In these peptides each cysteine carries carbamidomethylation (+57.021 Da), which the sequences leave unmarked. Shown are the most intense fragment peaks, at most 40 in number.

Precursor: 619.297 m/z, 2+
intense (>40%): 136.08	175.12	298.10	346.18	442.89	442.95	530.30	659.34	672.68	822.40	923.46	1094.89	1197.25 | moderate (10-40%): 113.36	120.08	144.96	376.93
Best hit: QGETYEALGNR
P(correct): 99%
Chemical formula: C51H80N16O20
Calculated mass: 1236.5735 Da
Backbone bonds with an ion: 6 of 10
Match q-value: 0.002
Protein match: Uncharacterized protein (HMPREF9195_02316, A0AA87NNH1)
Observed mass: 1236.579 Da
Annotated peaks:
136.08: imm. Y
175.12: y1
298.10: b3-NH3
346.18: y3
530.30: y5
659.34: y6
822.40: y7
923.46: y8

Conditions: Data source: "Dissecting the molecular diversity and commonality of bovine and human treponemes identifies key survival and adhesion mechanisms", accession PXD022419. Experimental condition: material: cell pellet. The digest was prepared with trypsin. The measurements were made on Q Exactive.